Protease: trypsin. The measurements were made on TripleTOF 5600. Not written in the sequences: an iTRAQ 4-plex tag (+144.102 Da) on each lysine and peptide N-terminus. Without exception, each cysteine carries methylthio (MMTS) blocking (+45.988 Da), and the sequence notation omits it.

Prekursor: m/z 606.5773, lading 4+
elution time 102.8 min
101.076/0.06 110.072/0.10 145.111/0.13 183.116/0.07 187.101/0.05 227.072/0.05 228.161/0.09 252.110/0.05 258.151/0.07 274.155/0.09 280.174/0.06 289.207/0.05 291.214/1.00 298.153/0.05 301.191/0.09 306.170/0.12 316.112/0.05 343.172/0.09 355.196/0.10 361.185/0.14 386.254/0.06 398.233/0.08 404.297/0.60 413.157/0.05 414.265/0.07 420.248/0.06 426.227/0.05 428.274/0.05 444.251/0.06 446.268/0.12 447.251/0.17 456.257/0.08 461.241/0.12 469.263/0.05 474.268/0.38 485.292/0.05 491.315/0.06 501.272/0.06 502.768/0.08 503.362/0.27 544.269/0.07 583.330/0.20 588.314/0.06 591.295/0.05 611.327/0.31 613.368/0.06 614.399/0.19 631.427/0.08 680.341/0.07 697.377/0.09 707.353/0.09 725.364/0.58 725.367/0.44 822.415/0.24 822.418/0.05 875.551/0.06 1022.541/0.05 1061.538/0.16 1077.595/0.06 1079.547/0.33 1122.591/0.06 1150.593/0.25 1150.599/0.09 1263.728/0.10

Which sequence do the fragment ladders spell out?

With m/z 606.5773 and charge 4+, the precursor has a neutral mass of 2422.280 Da.

The y ions, taken from the C-terminus, build up from water plus a proton (19.018):
y1 291.214: +272.196 = K(+144.10)
y2 404.297: +113.083 = L/I
y3 503.362: +99.065 = V
y4 631.427: +128.065 = Q
From the end of the y ladder to the whole peptide (MH+): 1791.86 = unidentified residues

b series read N-terminus first; origin at a proton (1.007):
b1 274.155: +273.148 = E with the terminal +144.10
b2 361.185: +87.030 = S
b3 474.268: +113.083 = L/I
b4 611.327: +137.059 = H
b5 725.367: +114.040 = N
b6 822.418: +97.051 = P
b8 1022.541: +200.123 = a mass that would fit L/I + S, or T + V
b9 1079.547: +57.006 = G
b10 1150.599: +71.052 = A

The complement of y 631.427 lies 642.27 from b 1150.599: unidentified residues

These steps get as far as ESLHNP[200.123]GA[642.27]QVLK, leaving the gaps open. L stands for leucine or isoleucine, which have the same mass.

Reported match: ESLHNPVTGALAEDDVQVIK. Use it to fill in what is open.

VT weighs 200.116, for the gap of 200.123.
LAEDDV weighs 642.286, for the gap of 642.27.
Peptide mass: 2422.295 Da (calculated).

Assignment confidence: 0.99
Annotated peaks:
110.07,immonium H
145.11,tag ion
252.11,int HN
274.16,b1
291.21,y1
306.17,b4++
316.11,int AED
343.17,b2-H2O
355.20,int PVTG
361.19,b2
404.30,y2
414.27,y6-H2O++
446.27,a3
456.26,b3-H2O
461.24,b7++
474.27,b3
502.77,b8-H2O++
503.36,y3
583.33,a4
611.33,b4
614.40,y4-NH3
631.43,y4
697.38,a5
707.35,b5-H2O
725.37,b5
822.42,b6
1022.54,b8
1061.54,b9-H2O
1079.55,b9
1150.60,b10